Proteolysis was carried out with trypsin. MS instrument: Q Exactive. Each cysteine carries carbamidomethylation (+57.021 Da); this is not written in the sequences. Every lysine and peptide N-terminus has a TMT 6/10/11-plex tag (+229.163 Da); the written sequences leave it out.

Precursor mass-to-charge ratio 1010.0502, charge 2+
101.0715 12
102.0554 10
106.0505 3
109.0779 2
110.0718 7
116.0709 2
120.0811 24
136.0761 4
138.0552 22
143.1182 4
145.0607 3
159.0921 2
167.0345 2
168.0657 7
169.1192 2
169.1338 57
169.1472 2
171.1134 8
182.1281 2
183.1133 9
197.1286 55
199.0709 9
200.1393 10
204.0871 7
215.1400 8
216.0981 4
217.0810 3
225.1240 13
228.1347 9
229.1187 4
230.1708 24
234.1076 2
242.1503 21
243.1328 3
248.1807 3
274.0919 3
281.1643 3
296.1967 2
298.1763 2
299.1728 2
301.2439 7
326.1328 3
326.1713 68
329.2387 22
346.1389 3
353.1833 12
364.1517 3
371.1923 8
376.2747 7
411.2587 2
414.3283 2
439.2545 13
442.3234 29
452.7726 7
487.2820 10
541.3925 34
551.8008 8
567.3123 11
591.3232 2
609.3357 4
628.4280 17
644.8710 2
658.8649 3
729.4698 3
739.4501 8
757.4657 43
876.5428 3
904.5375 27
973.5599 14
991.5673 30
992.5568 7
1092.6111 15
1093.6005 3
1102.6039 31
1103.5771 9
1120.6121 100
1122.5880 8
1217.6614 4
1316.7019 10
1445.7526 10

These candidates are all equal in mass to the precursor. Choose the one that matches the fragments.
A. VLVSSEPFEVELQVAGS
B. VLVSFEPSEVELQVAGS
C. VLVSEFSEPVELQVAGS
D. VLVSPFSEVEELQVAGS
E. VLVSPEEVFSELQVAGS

C, sequence VLVSEFSEPVELQVAGS.

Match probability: 99%
Fragment annotation:
1120.6121,b8
326.1713,internal EPV
169.1338,internal PV-CO
197.1286,internal PV
757.4657,b5
541.3925,b3
1102.6039,b8-H2O
991.5673,b7
442.3234,b2
904.5375,b6
230.1708,tag ion
120.0811,F immonium
329.2387,b1
242.1503,internal LQ
628.4280,b4
1092.6111,a8
973.5599,b7-H2O
439.2545,internal PVEL
225.1240,internal EL-H2O
353.1833,internal ELQ-H2O
101.0715,Q immonium
567.3123,internal PVELQ
200.1393,internal QV-CO
102.0554,E immonium
199.0709,internal SE-H2O
228.1347,internal QV
171.1134,internal VA
215.1400,internal EL-CO
739.4501,b5-H2O
371.1923,internal ELQ
301.2439,a1
1217.6614,b9
216.0981,y3-H2O
143.1182,internal VA-CO
229.1187,internal VE
145.0607,y2-H2O
729.4698,a5
106.0505,y1
243.1328,internal EL
876.5428,a6
217.0810,internal SE
364.1517,internal SEF
346.1389,internal SEF-H2O
299.1728,internal QVA
414.3283,a2
234.1076,y3